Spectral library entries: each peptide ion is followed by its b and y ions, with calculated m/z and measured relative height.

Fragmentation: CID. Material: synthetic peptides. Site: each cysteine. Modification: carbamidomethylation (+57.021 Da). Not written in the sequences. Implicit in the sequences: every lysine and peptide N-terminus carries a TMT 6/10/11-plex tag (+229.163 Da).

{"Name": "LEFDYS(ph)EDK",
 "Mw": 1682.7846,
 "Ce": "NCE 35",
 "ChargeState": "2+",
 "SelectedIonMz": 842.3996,
 "mz_values": [343.254,376.276,394.175,472.297,475.707,491.303,533.221,606.755,619.365,620.345,671.276,734.392,787.344,897.456,950.407,1064.454,1065.434,1193.496,1212.502,1308.523,1341.545],
 "intensity_values": [240,850,60,170,40,90,30,20,130,290,160,1000,150,120,210,30,80,30,140,300,30],
 "ion": ["b1","y1","y4^2","b2","y5^2","y2","y6^2","y7^2","b3","y3","y8^2","b4","y4","b5","y5","b6","y6","b7","y7","b8","y8"]}

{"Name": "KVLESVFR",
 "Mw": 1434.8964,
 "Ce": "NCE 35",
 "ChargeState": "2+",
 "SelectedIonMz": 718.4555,
 "mz_values": [322.187,421.256,464.815,508.288,557.865,587.428,631.400,637.330,686.497,750.414,799.581,849.483,928.623,1015.655,1114.724,1261.792],
 "intensity_values": [30,20,170,1000,370,280,370,60,650,90,120,210,560,90,130,250],
 "ion": ["y2","y3","b4^2","y4","b6^2","b1","b7^2","y5","b2","y6","b3","y7","b4","b5","b6","b7"]}

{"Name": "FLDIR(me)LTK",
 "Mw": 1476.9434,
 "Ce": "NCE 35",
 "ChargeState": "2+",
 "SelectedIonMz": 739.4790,
 "mz_values": [376.276,377.239,437.308,444.779,477.323,490.323,494.821,501.321,551.845,590.407,605.350,718.434,760.524,873.608,888.550,988.635,1001.635,1101.719,1102.682],
 "intensity_values": [50,80,1000,30,60,60,50,10,50,140,770,150,20,570,30,40,10,40,60],
 "ion": ["y1","b1","y5^2","b5^2","y2","b2","y6^2","b6^2","b7^2","y3","b3","b4","y4","y5","b5","y6","b6","y7","b7"]}

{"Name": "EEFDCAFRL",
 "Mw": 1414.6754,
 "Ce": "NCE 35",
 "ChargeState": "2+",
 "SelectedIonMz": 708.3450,
 "mz_values": [359.213,464.721,488.255,506.309,529.242,635.324,642.798,666.339,750.351,781.366,910.381,928.435,981.419,1057.477,1128.487],
 "intensity_values": [100,50,150,225,50,75,900,875,1000,25,75,125,200,100,100],
 "ion": ["b1","y7^2","b2","y4","y8^2","b3","b8^2","y5","b4","y6","b5","y7","b6","y8","b7"]}

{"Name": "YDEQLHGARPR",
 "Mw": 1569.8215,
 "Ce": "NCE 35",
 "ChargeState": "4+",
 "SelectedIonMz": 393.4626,
 "mz_values": [175.119,231.802,250.159,269.496,272.172,278.669,312.182,347.199,355.197,403.741,428.273,433.893,466.244,467.770,499.310,508.260,536.767,556.331,637.303,765.362,878.446],
 "intensity_values": [39,130,13,104,39,338,52,571,221,1000,39,39,52,403,26,701,13,52,221,91,13],
 "ion": ["y1","y6^3","y4^2","y7^3","y2","y5^2","y8^3","y6^2","y9^3","y7^2","y3","b9^3","b10^3","y8^2","y4","b2","b7^2","y5","b3","b4","b5"]}

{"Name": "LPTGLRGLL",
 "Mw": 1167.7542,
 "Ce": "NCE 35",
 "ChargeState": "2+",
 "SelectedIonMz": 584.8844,
 "mz_values": [229.658,343.254,434.284,440.307,462.795,519.337,541.355,598.376,628.414,711.460,729.462,826.515],
 "intensity_values": [290,400,180,20,50,110,30,40,20,60,20,1000],
 "ion": ["y4^2","b1","b6^2","b2","b7^2","b8^2","b3","b4","y6","b5","y7","y8"]}